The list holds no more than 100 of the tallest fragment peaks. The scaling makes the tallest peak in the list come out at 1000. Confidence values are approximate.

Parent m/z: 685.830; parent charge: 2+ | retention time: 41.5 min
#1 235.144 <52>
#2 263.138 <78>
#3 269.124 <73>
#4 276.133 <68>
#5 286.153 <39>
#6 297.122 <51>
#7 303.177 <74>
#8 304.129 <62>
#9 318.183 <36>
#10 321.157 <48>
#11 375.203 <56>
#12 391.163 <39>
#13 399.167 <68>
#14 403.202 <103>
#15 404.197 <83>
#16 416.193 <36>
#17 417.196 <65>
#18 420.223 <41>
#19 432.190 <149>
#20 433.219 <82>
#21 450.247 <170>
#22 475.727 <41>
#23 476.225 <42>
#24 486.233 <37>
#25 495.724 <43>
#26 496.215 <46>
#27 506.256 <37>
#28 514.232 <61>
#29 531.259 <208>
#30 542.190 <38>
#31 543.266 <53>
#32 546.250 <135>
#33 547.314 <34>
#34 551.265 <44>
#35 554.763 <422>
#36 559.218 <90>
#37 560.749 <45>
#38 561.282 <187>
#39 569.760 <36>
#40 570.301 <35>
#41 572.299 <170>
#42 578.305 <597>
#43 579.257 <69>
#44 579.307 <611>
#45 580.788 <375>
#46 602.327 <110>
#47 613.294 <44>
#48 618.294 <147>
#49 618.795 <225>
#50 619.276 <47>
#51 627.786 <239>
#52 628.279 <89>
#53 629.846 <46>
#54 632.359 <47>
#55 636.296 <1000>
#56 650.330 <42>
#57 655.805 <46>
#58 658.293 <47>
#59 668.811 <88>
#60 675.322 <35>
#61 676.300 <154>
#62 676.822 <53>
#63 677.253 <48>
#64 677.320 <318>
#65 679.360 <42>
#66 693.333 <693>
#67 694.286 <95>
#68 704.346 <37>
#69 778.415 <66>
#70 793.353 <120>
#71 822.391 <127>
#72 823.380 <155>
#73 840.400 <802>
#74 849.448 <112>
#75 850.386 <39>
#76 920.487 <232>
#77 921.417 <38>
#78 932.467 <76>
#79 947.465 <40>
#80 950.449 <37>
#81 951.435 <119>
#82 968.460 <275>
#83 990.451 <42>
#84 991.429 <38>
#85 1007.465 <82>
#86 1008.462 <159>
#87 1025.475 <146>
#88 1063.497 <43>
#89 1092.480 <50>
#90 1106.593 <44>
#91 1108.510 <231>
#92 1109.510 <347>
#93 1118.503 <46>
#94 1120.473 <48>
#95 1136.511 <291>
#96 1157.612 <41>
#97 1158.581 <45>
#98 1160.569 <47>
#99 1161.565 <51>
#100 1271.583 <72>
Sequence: VYT(-h2o)GQFDQFQR
Reliability: 90%
Calculated monoisotopic mass: 1369.6415 Da
Intensity explained: 60%
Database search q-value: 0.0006
Measured neutral mass: 1369.645 Da
Order not fixed by the main ion series: Q10-R11
Annotation: y10²⁺ (636.296) | y6 (840.400) | y5 (693.333) | y4 (578.305) | y9²⁺ (554.763) | prec-NH3²⁺ (677.320) | y7 (968.460) | y10-NH3²⁺ (627.786) | y9 (1108.510) | b5 (531.259) | y4-NH3 (561.282) | y3 (450.247) | y8-NH3 (1008.462) | y6-NH3 (823.380) | y5-NH3 (676.300) | int. YT(-h2o)GQ (432.190) | y8 (1025.475) | y9-NH3²⁺ (546.250) | y6-H2O (822.391) | b7 (793.353) | y7-NH3 (951.435) | b4 (403.202) | y8-H2O (1007.465) | y3-NH3 (433.219) | b2 (263.138) | y2 (303.177) | int. T(-h2o)GQ (269.124) | y10 (1271.583) | int. QF (276.133) | int. YT(-h2o)G (304.129) | b5-NH3 (514.232) | a4 (375.203) | prec-H2O²⁺ (676.822) | a2 (235.144) | y7-NH3²⁺ (476.225) | y7-H2O²⁺ (475.727) | y2-NH3 (286.153) | int. QFD (391.163) | b8 (921.417) | y7-H2O (950.449) | int. T(-h2o)GQF (416.193) | a3 (318.183) | y5-H2O (675.322)

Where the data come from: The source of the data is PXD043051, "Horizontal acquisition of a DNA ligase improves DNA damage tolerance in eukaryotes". Species of origin: Adineta vaga. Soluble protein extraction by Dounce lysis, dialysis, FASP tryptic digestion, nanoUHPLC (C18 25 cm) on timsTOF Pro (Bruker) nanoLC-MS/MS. Conditions of this sample: material: whole animal soluble protein extract. Enzyme: trypsin. Run on timsTOF Pro.